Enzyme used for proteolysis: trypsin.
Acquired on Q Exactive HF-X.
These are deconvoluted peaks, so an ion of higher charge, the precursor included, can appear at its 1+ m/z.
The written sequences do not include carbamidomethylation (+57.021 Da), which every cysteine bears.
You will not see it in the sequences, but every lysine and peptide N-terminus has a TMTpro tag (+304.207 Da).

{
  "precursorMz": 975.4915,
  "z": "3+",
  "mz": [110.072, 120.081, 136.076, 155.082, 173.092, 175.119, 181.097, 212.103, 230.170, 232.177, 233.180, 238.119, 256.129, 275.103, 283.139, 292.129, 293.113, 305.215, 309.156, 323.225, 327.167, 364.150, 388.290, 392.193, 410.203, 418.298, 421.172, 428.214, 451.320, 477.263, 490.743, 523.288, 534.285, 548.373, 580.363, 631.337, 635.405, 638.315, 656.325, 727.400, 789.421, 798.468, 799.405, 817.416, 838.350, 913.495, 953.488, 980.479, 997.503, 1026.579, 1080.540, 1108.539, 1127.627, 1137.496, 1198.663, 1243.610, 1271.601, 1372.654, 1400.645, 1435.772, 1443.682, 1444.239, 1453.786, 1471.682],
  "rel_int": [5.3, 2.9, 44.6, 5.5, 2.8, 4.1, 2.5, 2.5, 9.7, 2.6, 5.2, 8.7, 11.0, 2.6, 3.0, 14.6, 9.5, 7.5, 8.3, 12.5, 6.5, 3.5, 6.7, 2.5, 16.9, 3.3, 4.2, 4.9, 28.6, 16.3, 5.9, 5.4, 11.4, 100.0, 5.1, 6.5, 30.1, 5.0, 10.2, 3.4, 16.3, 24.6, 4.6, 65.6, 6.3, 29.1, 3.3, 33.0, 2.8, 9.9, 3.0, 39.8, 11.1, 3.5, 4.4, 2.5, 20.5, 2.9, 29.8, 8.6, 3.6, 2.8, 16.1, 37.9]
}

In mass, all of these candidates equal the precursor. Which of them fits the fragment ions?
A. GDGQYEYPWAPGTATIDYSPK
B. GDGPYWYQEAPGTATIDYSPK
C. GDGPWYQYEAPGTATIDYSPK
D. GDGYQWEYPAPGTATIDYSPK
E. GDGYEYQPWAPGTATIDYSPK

Choice C, GDGPWYQYEAPGTATIDYSPK. For the b and y ions, the match counts are 14 for A, 17 for B, 19 for C, 14 for D and 14 for E.

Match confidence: firm
What each peak is: y2 at 548.373, b5 at 817.416, imm. Y at 136.076, b7 at 1108.539, b10 at 1471.682, b6 at 980.479, y3 at 635.405, b9 at 1400.645, y5 at 913.495, y1 at 451.320, y4 at 798.468, b8 at 1271.601, b2 at 477.263, a5 at 789.421, y11 at 1453.786, internal YQ at 292.129, b3 at 534.285, y7 at 1127.627, internal PGT at 256.129, y6 at 1026.579, internal YE at 293.113, internal PGT-H2O at 238.119, y11-H2O at 1435.772, cleaved tag at 305.215, b4 at 631.337, internal APGT at 327.167, internal GP at 155.082, internal PGTAT at 428.214, b5-H2O at 799.405, y8 at 1198.663, internal QYE at 421.172, a10 at 1443.682, internal YEA at 364.150, y11++ at 727.400, a7 at 1080.540, a9 at 1372.654, internal TA at 173.092, internal YE-H2O at 275.103, a8 at 1243.610